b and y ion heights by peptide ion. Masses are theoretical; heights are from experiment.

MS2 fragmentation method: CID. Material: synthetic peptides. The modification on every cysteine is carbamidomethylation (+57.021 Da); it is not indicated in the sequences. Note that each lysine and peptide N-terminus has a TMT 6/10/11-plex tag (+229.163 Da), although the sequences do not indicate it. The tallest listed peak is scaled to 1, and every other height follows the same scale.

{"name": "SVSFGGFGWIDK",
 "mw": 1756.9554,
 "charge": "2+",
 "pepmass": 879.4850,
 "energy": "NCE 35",
 "mz_values": [317.202,376.276,416.271,491.303,503.303,604.387,650.371,707.393,721.388,764.414,790.466,847.488,911.482,968.504,994.556,1051.577,1108.599,1154.583,1255.667,1267.667,1342.699,1382.694,1441.768],
 "intensity_values": [0.13,0.81,0.19,0.23,0.21,0.22,0.18,0.19,0.01,0.19,0.12,0.53,0.22,0.16,0.13,0.16,0.42,0.22,0.20,0.19,0.34,1.00,0.11],
 "label": ["b1","y1","b2","y2","b3","y3","b4","b5","y11²⁺","b6","y4","y5","b7","b8","y6","y7","y8","b9","y9","b10","y10","b11","y11"]}

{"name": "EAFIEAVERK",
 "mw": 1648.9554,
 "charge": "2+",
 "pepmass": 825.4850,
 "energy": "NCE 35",
 "mz_values": [359.213,376.276,416.266,430.250,480.787,532.377,537.329,577.318,610.864,637.851,646.382,661.419,690.402,760.488,819.445,831.525,890.482,960.568,989.551,1073.652,1118.593,1220.720,1274.694,1291.757],
 "intensity_values": [0.59,0.99,0.15,0.54,0.01,0.93,0.04,1.00,0.05,0.32,1.00,0.23,0.79,0.26,0.35,0.85,0.40,0.66,0.37,0.51,0.79,0.54,0.72,0.69],
 "label": ["b1","y1","y5²⁺","b2","y6²⁺","y2","y7²⁺","b3","y8²⁺","b9²⁺","y9²⁺","y3","b4","y4","b5","y5","b6","y6","b7","y7","b8","y8","b9","y9"]}

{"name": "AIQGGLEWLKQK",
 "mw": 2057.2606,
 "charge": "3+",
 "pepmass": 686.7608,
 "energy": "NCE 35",
 "mz_values": [301.207,376.276,414.291,431.300,487.842,504.334,542.350,580.881,599.371,645.403,656.393,701.945,730.456,758.966,769.477,777.974,822.995,842.003,861.592,879.538,898.520,974.676,1084.599,1160.756,1197.683,1289.798,1459.904,1516.925,1554.941],
 "intensity_values": [0.37,0.34,0.33,0.29,0.31,0.40,0.32,1.00,0.10,0.14,0.19,0.07,0.19,0.41,0.23,0.48,0.40,0.22,0.42,0.51,0.76,0.18,0.15,0.12,0.11,0.05,0.01,0.03,0.01],
 "label": ["b1","y1","b2","y3²⁺","y4²⁺","y2","b3","y5²⁺","b4","y6²⁺","b5","y7²⁺","y8²⁺","y9²⁺","b6","b10²⁺","y10²⁺","b11²⁺","y3","y11²⁺","b7","y4","b8","y5","b9","y6","y8","y9","b10"]}

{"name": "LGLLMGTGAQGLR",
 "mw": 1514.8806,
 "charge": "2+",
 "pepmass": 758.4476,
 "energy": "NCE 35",
 "mz_values": [288.203,343.254,345.224,400.276,473.283,513.360,544.320,601.342,626.444,702.389,757.484,759.411,814.506,890.451,915.553,972.575,1003.535,1043.612,1116.619,1171.671,1173.641,1228.692,1341.776],
 "intensity_values": [0.01,0.31,0.04,0.50,0.04,0.96,0.04,0.16,1.00,0.12,0.03,0.10,0.19,0.87,0.19,0.15,0.77,0.22,0.19,0.18,0.92,0.15,0.19],
 "label": ["y2","b1","y3","b2","y4","b3","y5","y6","b4","y7","b5","y8","b6","y9","b7","b8","y10","b9","y11","b10","y12","b11","b12"]}

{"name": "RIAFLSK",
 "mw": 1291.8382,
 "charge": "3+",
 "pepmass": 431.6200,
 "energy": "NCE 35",
 "mz_values": [193.639,232.158,250.181,285.700,288.700,359.234,376.276,386.271,415.776,459.292,463.308,499.355,570.393,576.392,717.461,723.460,794.497,830.545],
 "intensity_values": [0.08,0.03,0.05,0.08,0.02,0.25,0.24,0.04,0.32,0.09,1.00,0.01,0.56,0.29,0.07,0.08,0.02,0.03],
 "label": ["b1²⁺","y2²⁺","b2²⁺","b3²⁺","y3²⁺","b4²⁺","y1","b1","b5²⁺","b6²⁺","y2","b2","b3","y3","b4","y4","y5","b5"]}

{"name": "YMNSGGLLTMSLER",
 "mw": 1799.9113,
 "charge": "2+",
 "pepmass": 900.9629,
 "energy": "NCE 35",
 "mz_values": [304.162,393.234,417.246,481.771,504.278,510.281,524.274,635.318,638.317,639.330,704.850,725.349,736.366,782.370,839.392,849.450,952.476,962.534,1019.555,1065.560,1076.577,1163.609,1166.608,1277.652,1297.648,1384.680,1408.692,1497.764,1626.807],
 "intensity_values": [0.02,0.70,0.05,0.02,0.16,0.02,0.46,0.22,0.49,0.14,0.03,0.32,0.56,0.27,0.59,0.32,1.00,0.16,0.25,0.73,0.57,0.56,0.41,0.79,0.29,0.17,0.97,0.10,0.63],
 "label": ["y2","b1","y3","y8²⁺","y4","y9²⁺","b2","y5","b3","y12²⁺","y13²⁺","b4","y6","b5","b6","y7","b7","y8","y9","b8","y10","y11","b9","y12","b10","b11","y13","b12","b13"]}

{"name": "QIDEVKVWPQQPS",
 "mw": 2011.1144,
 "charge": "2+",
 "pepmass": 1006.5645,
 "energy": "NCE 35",
 "mz_values": [331.161,358.229,471.313,556.273,586.340,635.892,713.898,715.382,728.932,742.352,777.458,814.451,827.954,841.420,954.043,1171.709,1198.678,1270.777,1297.747,1426.789,1456.856,1654.900,1681.968],
 "intensity_values": [0.03,0.10,0.10,0.38,0.63,0.35,0.03,0.38,1.00,0.32,0.27,0.14,0.11,0.60,0.08,0.24,0.06,0.48,0.03,0.10,0.52,0.02,0.02],
 "label": ["y3","b1","b2","y5","b3","b7²⁺","y10²⁺","b4","b8²⁺","y6","b9²⁺","b5","y12²⁺","y7","b12²⁺","b6","y8","b7","y9","y10","b8","y12","b10"]}

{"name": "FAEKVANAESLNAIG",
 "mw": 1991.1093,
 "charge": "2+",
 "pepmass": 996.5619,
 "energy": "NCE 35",
 "mz_values": [377.239,448.276,577.318,609.866,645.385,709.906,753.422,808.446,809.964,866.985,888.442,902.504,934.576,959.479,1033.645,1104.682,1218.725,1289.762,1415.806,1418.804,1505.836,1615.885,1618.921],
 "intensity_values": [0.03,0.01,0.03,0.06,0.06,0.14,0.21,0.08,0.14,0.51,0.07,1.00,0.04,0.65,0.06,0.06,0.04,0.04,0.01,0.05,0.02,0.05,0.02],
 "label": ["b1","b2","b3","b7²⁺","b8²⁺","b9²⁺","b10²⁺","y14²⁺","b11²⁺","b12²⁺","y9","b13²⁺","b4","y10","b5","b6","b7","b8","y12","b9","b10","y14","b11"]}

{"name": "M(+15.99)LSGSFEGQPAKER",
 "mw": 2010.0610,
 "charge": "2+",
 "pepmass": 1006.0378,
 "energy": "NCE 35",
 "mz_values": [304.162,377.206,490.290,577.322,634.343,645.854,661.419,717.881,721.375,761.397,817.939,829.509,854.461,868.444,918.982,957.568,997.486,1014.589,1054.508,1143.632,1182.566,1279.619,1290.700,1350.656,1377.732,1434.754,1521.786,1634.870,1707.914,1836.957],
 "intensity_values": [0.04,0.06,0.06,0.09,0.05,0.02,0.12,0.07,0.08,0.08,0.20,0.93,0.05,0.07,0.07,0.21,0.73,1.00,0.04,0.20,0.40,0.02,0.18,0.05,0.13,0.19,0.26,0.27,0.04,0.18],
 "label": ["y2","b1","b2","b3","b4","y9²⁺","y3","y11²⁺","b5","y12²⁺","y13²⁺","y5","b12²⁺","b6","b13²⁺","y6","b7","y7","b8","y8","b9","b10","y9","b11","y10","y11","y12","y13","b12","b13"]}

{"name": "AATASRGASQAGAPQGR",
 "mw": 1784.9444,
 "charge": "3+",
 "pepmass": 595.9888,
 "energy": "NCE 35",
 "mz_values": [175.119,229.130,232.140,301.207,360.199,372.244,392.707,394.235,422.746,457.252,458.264,473.292,500.252,501.780,528.289,544.329,565.809,578.302,585.310,601.328,621.819,629.839,631.361,656.347,657.337,665.357,707.861,713.884,743.379,777.913,784.406,806.424,871.438,942.475,999.497,1329.707],
 "intensity_values": [0.02,0.02,0.01,0.09,0.01,0.06,0.01,0.14,0.08,0.24,0.09,0.08,0.01,0.07,0.06,0.10,0.18,0.08,0.30,0.04,0.04,0.29,0.07,0.30,0.16,1.00,0.09,0.02,0.33,0.23,0.12,0.28,0.09,0.02,0.16,0.02],
 "label": ["y1","y4²⁺","y2","b1","y3","b2","y8²⁺","b6²⁺","b7²⁺","y4","b8²⁺","b3","y11²⁺","b9²⁺","y5","b4","b10²⁺","y12²⁺","y6","b11²⁺","y13²⁺","b12²⁺","b5","y7","y14²⁺","b13²⁺","y15²⁺","b14²⁺","y16²⁺","b15²⁺","y8","b16²⁺","y9","y10","y11","b13"]}

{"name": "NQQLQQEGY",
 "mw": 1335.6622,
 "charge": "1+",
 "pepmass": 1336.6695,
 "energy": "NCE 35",
 "mz_values": [472.272,600.330,713.414,841.473,969.531,993.464,1098.574,1155.596],
 "intensity_values": [0.09,0.30,0.34,0.54,0.53,0.01,1.00,0.34],
 "label": ["b2","b3","b4","b5","b6","y8","b7","b8"]}

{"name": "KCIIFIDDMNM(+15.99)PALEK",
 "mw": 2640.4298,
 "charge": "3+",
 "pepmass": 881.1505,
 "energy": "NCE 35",
 "mz_values": [376.276,393.750,430.775,487.317,505.318,560.851,587.428,617.393,618.402,647.323,674.907,689.440,732.420,786.492,797.940,834.912,854.962,860.543,928.480,933.528,973.627,977.006,1012.525,1047.571,1069.067,1120.695,1133.588,1178.611,1233.779,1293.638,1348.806,1408.665,1463.833,1594.874,1708.917],
 "intensity_values": [0.08,0.03,0.03,0.05,0.08,0.08,0.01,0.08,0.08,0.01,0.28,0.04,0.37,0.52,0.12,0.02,0.35,1.00,0.50,0.04,0.04,0.02,0.07,0.04,0.08,0.02,0.10,0.04,0.04,0.05,0.03,0.02,0.01,0.02,0.01],
 "label": ["y1","y5²⁺","b3²⁺","b4²⁺","y2","b5²⁺","b1","b6²⁺","y3","y9²⁺","b7²⁺","y4","b8²⁺","y5","b9²⁺","y12²⁺","b10²⁺","b3","b11²⁺","y6","b4","b12²⁺","b13²⁺","y7","b14²⁺","b5","b15²⁺","y8","b6","y9","b7","y10","b8","b9","b10"]}